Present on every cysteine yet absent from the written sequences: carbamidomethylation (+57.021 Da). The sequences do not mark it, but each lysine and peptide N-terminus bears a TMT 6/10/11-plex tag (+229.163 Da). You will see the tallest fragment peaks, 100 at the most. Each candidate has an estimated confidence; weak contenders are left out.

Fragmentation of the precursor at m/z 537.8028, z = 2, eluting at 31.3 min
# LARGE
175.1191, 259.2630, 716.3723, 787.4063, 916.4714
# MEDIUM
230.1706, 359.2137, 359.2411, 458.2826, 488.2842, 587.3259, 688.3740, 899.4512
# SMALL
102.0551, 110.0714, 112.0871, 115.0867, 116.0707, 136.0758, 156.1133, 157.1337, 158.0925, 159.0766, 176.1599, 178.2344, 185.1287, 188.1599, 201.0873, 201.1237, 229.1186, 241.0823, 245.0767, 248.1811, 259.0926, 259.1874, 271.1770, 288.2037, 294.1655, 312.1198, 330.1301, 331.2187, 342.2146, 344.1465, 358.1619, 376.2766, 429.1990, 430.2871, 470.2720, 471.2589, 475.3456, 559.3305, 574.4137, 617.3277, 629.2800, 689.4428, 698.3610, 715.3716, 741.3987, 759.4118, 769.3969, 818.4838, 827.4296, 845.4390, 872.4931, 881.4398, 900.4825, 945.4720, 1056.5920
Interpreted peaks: 175.1191 [y1 +R], 288.2037 [y2 +L], 359.2411 [y3 +A], 488.2842 [y4 +E], 617.3277 [y5 +E], 359.2137 [b1 +E], 458.2826 [b2 +V], 587.3259 [b3 +E], 716.3723 [b4 +E], 787.4063 [b5 +A], 900.4825 [b6 +L], 158.0925 [y1-NH3], 271.1770 [y2-NH3], 342.2146 [y3-NH3], 470.2720 [y4-H2O], 471.2589 [y4-NH3], 698.3610 [b4-H2O], 769.3969 [b5-H2O], 331.2187 [a1], 430.2871 [a2], 559.3305 [a3], 688.3740 [a4], 759.4118 [a5], 872.4931 [a6], 157.1337 [AL-CO internal], 185.1287 [AL internal], 201.0873 [EA internal], 201.1237 [VE-CO internal], 229.1186 [VE internal], 241.0823 [EE-H2O internal], 259.0926 [EE internal], 312.1198 [EEA-H2O internal], 330.1301 [EEA internal], 358.1619 [VEE internal], 429.1990 [VEEA internal], 102.0551 [Imm-E], 112.0871 [Imm-R-NH3], 230.1706 [intact tag]
Match: EVEEALR
Match confidence: near certain, 99%
Other contenders: none in contention
Calculated monoisotopic mass: 1073.5920 Da
Mass error: -0.9 ppm
Explained intensity: 57%
Bonds covered: 6 of 6
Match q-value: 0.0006
From protein: Cell shape-determining protein Mbl (mbl, P39751)
Residues: 243-249
Taxon: Bacillus subtilis
Precursor neutral mass: 1073.591 Da
Stretches of unproven order: none

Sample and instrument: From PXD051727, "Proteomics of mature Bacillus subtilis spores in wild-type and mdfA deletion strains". Sample origin: Bacillus subtilis PY79. Sample details: strain: PY79; material: mature spores; extract: high pH reversed-phase peptide fraction; fraction: 1. The sample was digested using trypsin. The spectra were recorded on Orbitrap Fusion.